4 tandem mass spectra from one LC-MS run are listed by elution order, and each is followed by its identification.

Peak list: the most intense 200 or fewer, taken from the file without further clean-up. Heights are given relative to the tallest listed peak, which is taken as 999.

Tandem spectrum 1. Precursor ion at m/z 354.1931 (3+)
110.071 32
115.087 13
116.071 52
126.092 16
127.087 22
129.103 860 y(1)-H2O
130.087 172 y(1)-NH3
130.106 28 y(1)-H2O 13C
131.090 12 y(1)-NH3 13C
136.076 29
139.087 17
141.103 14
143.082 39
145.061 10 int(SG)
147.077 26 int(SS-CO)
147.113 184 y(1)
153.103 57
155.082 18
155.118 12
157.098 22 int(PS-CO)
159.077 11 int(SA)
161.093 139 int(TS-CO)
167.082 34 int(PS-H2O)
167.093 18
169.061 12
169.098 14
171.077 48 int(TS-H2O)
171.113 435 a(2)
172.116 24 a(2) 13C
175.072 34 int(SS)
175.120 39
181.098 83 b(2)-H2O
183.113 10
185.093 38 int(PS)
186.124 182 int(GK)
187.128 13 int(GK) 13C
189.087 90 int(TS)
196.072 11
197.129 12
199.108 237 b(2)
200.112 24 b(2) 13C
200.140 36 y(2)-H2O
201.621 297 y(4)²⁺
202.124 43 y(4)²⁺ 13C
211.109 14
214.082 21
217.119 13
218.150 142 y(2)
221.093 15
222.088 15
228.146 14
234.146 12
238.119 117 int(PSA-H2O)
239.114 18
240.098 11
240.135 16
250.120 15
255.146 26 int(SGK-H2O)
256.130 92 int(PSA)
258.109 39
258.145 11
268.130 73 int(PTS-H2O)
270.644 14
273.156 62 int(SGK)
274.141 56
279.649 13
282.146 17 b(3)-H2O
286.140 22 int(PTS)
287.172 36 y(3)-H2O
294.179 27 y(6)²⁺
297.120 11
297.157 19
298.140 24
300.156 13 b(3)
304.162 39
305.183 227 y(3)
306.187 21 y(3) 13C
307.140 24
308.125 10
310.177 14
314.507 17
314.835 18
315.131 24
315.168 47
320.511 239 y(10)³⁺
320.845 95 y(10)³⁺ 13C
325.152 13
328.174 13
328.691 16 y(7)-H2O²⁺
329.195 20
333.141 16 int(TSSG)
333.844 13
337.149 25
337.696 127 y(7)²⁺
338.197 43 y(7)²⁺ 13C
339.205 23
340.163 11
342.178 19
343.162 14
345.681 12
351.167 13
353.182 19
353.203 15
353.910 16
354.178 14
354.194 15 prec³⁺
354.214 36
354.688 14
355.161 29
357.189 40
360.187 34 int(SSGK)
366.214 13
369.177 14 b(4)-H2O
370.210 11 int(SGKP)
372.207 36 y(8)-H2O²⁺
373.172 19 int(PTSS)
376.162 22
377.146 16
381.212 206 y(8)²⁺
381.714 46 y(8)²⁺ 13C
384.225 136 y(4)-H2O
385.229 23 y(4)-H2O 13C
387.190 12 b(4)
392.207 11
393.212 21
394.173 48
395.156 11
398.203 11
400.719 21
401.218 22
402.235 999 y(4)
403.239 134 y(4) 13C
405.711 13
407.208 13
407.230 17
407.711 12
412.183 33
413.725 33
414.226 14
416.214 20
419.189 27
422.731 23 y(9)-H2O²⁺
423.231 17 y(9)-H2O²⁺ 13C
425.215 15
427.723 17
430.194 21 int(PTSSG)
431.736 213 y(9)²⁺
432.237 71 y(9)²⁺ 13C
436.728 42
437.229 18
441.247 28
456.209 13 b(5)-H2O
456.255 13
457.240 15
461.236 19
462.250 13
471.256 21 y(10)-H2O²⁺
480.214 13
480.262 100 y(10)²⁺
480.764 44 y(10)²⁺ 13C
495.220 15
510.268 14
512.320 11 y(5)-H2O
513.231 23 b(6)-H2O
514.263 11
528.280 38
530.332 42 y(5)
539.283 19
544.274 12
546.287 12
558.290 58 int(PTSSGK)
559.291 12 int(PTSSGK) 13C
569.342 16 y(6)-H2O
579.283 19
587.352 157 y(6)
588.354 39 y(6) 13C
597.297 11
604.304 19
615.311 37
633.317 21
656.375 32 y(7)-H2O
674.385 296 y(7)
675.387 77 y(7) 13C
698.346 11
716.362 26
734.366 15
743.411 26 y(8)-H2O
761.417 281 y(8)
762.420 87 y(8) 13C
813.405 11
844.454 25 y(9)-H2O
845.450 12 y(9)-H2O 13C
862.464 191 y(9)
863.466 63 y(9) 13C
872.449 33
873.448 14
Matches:
1. TPTSSGKPSAK, 99%
Monoisotopic mass: 1059.5560 Da
Mass error: +1.3 ppm

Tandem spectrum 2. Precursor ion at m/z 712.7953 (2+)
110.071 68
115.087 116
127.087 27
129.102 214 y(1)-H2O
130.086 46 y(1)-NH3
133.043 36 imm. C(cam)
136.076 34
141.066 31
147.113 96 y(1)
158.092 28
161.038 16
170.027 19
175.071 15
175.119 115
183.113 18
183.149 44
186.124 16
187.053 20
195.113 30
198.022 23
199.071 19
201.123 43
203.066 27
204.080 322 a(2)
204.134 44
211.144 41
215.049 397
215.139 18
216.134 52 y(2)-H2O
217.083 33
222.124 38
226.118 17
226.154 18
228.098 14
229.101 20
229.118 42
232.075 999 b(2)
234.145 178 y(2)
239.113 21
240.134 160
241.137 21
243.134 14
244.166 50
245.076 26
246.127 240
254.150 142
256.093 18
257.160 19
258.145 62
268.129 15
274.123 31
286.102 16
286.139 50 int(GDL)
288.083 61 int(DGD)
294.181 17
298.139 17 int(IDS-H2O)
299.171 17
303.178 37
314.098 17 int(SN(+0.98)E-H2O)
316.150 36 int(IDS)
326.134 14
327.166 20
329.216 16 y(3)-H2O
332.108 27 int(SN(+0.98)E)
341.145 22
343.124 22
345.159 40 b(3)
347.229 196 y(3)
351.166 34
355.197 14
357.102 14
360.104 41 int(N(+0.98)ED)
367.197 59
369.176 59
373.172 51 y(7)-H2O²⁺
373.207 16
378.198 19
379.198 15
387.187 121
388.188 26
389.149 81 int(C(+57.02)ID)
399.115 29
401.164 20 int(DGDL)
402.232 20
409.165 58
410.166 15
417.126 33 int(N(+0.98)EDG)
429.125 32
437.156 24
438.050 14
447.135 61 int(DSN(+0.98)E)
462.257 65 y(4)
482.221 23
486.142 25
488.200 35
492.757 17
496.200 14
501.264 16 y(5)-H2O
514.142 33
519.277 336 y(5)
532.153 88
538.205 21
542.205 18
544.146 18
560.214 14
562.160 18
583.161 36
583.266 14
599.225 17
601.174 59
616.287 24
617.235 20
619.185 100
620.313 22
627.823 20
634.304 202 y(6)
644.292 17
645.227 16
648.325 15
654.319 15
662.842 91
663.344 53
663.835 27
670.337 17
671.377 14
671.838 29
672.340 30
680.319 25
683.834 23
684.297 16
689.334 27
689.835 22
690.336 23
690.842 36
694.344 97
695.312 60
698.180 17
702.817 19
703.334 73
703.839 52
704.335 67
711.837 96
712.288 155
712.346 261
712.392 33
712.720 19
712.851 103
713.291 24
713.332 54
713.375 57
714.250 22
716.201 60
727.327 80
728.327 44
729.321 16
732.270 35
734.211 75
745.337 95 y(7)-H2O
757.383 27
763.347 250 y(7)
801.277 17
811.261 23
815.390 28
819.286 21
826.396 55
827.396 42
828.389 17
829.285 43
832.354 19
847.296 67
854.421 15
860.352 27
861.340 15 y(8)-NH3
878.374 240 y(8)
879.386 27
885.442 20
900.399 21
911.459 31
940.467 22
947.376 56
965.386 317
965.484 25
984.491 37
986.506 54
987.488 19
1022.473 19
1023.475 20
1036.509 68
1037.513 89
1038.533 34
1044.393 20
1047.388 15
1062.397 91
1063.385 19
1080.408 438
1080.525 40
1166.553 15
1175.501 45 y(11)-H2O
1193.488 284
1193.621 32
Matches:
1. AC(+57.02)IDSN(+0.98)EDGDLSK, 99%
Monoisotopic mass: 1423.5773 Da
Mass error: -0.9 ppm

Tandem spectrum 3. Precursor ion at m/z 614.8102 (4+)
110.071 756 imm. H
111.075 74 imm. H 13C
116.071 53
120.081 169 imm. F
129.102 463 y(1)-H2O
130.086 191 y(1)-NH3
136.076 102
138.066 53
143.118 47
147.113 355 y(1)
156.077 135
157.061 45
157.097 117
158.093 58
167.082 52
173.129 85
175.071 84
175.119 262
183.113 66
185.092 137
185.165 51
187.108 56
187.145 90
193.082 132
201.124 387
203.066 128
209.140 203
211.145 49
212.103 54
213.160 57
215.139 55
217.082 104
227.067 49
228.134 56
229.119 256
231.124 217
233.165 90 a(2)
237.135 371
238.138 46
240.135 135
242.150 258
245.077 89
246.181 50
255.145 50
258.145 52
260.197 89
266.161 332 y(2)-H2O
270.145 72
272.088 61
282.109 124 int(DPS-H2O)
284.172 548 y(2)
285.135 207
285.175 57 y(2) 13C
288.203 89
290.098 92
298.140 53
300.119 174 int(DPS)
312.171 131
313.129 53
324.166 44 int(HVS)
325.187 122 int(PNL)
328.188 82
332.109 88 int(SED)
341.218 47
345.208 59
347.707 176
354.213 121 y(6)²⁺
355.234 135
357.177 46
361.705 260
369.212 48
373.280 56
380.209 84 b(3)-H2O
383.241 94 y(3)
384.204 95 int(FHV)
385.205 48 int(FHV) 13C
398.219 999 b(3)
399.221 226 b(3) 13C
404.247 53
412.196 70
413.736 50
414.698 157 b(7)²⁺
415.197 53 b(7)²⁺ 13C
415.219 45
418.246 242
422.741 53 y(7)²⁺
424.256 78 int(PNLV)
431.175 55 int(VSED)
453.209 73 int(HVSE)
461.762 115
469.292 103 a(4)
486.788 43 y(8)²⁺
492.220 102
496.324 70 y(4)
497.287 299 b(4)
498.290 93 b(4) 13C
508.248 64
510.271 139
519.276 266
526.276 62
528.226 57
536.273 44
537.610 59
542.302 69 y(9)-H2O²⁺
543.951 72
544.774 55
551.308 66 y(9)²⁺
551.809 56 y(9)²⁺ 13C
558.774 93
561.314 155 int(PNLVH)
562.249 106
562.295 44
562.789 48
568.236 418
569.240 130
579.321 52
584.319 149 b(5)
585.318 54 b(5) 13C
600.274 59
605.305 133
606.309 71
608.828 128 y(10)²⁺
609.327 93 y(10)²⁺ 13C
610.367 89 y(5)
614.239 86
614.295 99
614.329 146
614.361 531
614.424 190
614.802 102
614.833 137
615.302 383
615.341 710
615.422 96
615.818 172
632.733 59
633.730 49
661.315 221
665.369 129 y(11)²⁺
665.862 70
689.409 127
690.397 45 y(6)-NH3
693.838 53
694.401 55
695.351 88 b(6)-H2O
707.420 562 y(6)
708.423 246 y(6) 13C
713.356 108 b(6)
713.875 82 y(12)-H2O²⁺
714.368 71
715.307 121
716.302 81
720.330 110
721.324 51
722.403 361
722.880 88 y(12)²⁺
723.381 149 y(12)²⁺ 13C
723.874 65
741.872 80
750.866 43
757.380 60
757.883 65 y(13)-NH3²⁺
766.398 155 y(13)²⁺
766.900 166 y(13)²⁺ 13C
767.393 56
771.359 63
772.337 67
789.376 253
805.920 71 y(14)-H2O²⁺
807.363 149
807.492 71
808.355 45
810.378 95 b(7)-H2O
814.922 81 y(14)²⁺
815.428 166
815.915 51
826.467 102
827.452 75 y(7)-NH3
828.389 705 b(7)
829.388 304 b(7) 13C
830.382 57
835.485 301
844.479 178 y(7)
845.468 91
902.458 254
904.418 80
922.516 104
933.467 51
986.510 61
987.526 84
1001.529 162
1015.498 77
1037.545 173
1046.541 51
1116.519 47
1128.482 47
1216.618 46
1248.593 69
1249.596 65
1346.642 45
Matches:
1. LFHVSEDPSDLN(+0.98)EKHPNLVHK, 99%
Monoisotopic mass: 2455.2132 Da
Mass error: -0.6 ppm

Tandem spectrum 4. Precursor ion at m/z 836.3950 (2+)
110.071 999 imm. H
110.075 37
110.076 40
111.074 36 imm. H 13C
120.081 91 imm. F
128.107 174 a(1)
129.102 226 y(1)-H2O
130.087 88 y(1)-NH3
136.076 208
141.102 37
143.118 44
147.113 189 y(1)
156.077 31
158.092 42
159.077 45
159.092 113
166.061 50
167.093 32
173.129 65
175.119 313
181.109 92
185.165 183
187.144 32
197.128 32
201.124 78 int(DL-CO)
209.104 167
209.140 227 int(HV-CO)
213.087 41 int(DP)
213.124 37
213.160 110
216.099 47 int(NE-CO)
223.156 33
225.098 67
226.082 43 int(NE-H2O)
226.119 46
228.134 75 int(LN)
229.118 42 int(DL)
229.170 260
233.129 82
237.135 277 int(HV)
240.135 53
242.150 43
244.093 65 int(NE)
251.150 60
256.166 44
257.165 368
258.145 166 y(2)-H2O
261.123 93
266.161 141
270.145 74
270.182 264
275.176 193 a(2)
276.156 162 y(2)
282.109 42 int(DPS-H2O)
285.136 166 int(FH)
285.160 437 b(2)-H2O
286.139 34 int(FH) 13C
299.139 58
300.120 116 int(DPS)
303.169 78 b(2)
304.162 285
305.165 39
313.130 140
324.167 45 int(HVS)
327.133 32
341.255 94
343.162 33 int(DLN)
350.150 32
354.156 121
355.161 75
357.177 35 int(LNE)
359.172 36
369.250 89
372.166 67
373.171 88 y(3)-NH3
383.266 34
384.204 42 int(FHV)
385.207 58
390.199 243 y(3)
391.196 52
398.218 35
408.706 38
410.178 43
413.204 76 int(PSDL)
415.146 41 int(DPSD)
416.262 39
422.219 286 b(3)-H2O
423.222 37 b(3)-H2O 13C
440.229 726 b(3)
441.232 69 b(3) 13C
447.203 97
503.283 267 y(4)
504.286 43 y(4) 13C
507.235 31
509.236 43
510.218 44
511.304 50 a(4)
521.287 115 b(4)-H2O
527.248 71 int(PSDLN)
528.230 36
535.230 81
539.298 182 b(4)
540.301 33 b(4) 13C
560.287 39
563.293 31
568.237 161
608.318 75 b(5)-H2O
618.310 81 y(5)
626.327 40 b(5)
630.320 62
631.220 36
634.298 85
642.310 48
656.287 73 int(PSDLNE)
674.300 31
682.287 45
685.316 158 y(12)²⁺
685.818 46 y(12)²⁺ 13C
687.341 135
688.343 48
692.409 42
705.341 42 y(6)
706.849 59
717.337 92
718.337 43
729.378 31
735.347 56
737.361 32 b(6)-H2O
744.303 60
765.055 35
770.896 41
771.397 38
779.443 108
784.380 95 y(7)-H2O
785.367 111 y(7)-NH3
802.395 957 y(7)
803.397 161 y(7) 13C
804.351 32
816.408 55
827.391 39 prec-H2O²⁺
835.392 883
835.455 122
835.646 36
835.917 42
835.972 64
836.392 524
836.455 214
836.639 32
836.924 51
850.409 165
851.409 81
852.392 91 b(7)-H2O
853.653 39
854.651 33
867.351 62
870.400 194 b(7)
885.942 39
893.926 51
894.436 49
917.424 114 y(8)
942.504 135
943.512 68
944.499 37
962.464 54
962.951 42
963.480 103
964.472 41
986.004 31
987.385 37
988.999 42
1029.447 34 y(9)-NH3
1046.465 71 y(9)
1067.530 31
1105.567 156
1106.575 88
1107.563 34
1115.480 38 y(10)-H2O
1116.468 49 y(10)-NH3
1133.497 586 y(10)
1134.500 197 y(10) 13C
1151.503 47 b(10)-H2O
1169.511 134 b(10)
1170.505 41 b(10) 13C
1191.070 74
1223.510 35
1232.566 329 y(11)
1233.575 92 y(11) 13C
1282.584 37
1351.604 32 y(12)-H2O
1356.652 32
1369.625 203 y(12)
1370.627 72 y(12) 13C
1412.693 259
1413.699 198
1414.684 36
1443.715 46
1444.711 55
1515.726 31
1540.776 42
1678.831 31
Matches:
1. (+42.01)-LFHVSEDPSDLNEK, 99%
Monoisotopic mass: 1670.7788 Da
Mass error: -2.0 ppm

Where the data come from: Origin (species): Homo sapiens. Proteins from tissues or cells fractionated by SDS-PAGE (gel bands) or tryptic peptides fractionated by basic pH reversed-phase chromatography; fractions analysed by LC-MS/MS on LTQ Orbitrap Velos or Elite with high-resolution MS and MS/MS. Experimental condition: clinical group: histologically normal; time: adult; material: retina; extract: SDS-PAGE gel protein fractionation; method: gel fractionation, LTQ Orbitrap Elite; fraction: 04. Enzyme used for proteolysis: trypsin. The method of fragmentation was HCD.